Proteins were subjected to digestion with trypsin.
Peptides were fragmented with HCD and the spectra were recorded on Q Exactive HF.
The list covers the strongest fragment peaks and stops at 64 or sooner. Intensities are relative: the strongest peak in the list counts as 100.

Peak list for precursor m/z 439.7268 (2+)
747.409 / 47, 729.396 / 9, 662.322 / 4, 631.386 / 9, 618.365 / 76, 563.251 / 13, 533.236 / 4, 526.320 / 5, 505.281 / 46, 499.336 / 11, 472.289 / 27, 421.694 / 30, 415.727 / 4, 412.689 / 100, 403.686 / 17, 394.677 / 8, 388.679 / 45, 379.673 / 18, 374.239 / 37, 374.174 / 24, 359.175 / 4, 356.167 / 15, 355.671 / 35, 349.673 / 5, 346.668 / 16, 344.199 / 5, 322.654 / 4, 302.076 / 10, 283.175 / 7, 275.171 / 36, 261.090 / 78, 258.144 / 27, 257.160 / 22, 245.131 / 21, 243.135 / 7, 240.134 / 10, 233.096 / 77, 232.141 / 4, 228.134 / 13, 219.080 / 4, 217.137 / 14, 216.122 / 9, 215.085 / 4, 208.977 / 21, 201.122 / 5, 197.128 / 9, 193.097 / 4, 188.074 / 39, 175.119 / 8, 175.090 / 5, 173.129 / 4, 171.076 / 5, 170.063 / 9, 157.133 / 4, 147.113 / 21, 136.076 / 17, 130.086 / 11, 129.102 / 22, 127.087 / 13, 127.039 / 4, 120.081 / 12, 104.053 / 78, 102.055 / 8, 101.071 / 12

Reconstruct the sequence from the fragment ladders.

The neutral mass of the precursor (m/z 439.7268, 2+) is 877.439 Da.

Reading from the C-terminal end, the y series starts at water plus a proton (19.018):
y1 147.113: +128.095 = K
y2 275.171: +128.058 = Q
y3 374.239: +99.068 = V
y4 505.281: +131.042 = M
y5 618.365: +113.084 = L/I
y6 747.409: +129.044 = E
Difference between MH+ and the last y ion: 131.04 = M

The b ladder begins at 1.007 (a proton) and is read from the N-terminus:
b2 261.090: +260.083 = perhaps E + M (order unknown)
b3 374.174: +113.084 = L/I

Assigned peptide MEIMVQK, theoretical mass 877.440 Da. The steps do not tell L from I, so the letters chosen there are not shown by the ladders.

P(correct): 99%
What each peak is: y1 = 147.113; y2 = 275.171; y3 = 374.239; y4 = 505.281; y5 = 618.365; y6 = 747.409; b2 = 261.090; b3 = 374.174; y1-H2O = 129.102; y1-NH3 = 130.086; y2-H2O = 257.160; y2-NH3 = 258.144; y6-H2O = 729.396; b3-H2O = 356.167; a2 = 233.096; int IM-CO = 217.137; int VQ = 228.134; int EI = 243.135; int IM = 245.131; int IMV = 344.199; int MVQ = 359.175; imm(Q) = 101.071; imm(E) = 102.055; imm(M) = 104.053